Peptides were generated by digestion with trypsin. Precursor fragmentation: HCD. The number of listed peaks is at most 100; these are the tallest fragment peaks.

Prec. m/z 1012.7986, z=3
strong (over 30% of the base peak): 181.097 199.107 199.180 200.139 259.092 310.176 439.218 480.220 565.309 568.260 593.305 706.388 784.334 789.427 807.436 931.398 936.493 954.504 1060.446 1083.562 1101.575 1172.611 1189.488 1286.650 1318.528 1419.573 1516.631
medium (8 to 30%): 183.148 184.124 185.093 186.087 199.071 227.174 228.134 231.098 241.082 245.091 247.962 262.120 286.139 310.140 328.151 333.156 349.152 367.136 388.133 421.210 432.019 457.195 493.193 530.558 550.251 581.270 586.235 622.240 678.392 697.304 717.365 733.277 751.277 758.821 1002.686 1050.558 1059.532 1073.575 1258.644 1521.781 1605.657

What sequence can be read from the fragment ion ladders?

The neutral mass calculated from the precursor m/z 1012.7986 and charge 3+ is 3035.374 Da.

Series: y; read from: C-terminus; start: water plus a proton (19.018):
y2 310.176: +291.158 = tentatively K + Y, order unknown
y3 439.218: +129.042 = E
y4 568.260: +129.042 = E
y5 697.304: +129.044 = E
y6 784.334: +87.030 = S
y7 931.398: +147.064 = F
y8 1060.446: +129.048 = E
y9 1189.488: +129.042 = E
y10 1318.528: +129.040 = E
y11 1419.573: +101.045 = T
y12 1516.631: +97.058 = P
Mass difference, last y ion to MH+: 1519.75 = a gap that this step does not resolve

The b series goes from the N-terminus, and its starting value is a proton (1.007):
b2 227.174: +226.167 = a mass that would fit L/I + L/I
b(n) 593.305: +366.131 = a gap that this step does not resolve
b(n) 706.388: +113.083 = L/I
b(n) 807.436: +101.048 = T
b(n) 954.504: +147.068 = F
b(n) 1101.575: +147.071 = F
b(n) 1172.611: +71.036 = A
b(n) 1286.650: +114.039 = N

The complement of y 1516.631 lies 234.11 from b 1286.650: tentatively A + Y, or F + S, or H + P, order unknown

These steps get as far as {226.167}{366.131}LTFFAN{234.11}PTEEEFSEEE{291.158}, leaving the gaps open. I and L are not distinguished.

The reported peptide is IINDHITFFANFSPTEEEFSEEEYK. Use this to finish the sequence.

226.167 = II (calculated 226.168)
366.131 = NDH (calculated 366.129)
234.11 = FS (calculated 234.100)
291.158 = YK (calculated 291.158)
Whole peptide: calculated 3035.371 Da, measured 3035.374.

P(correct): 0.99
Fragment assignments: 310.176 (y2), 439.218 (y3), 568.260 (y4), 697.304 (y5), 349.152 (y5++), 784.334 (y6), 931.398 (y7), 1060.446 (y8), 1189.488 (y9), 1318.528 (y10), 1419.573 (y11), 1516.631 (y12), 758.821 (y12++), 227.174 (b2), 593.305 (b5), 706.388 (b6), 807.436 (b7), 954.504 (b8), 1101.575 (b9), 1172.611 (b10), 1286.650 (b11), 717.365 (b12++), 421.210 (y3-H2O), 550.251 (y4-H2O), 789.427 (b7-H2O), 936.493 (b8-H2O), 1083.562 (b9-H2O), 199.180 (a2), 565.309 (a5), 678.392 (a6), 1073.575 (a9), 181.097 (int(PT-H2O)), 185.093 (int(SP)), 186.087 (int(AN)), 199.107 (int(PT)), 200.139 (int(IN-CO)), 228.134 (int(IN)), 231.098 (int(TE)), 241.082 (int(EE-H2O)), 259.092 (int(EE)), 262.120 (int(NF)), 286.139 (int(SPT)), 310.140 (int(PTE-H2O)), 328.151 (int(PTE)), 333.156 (int(FAN)), 367.136 (int(NDH)), 388.133 (int(EEE)), 457.195 (int(PTEE)), 480.220 (int(INDH)), 493.193 (int(EEFS)), 586.235 (int(PTEEE))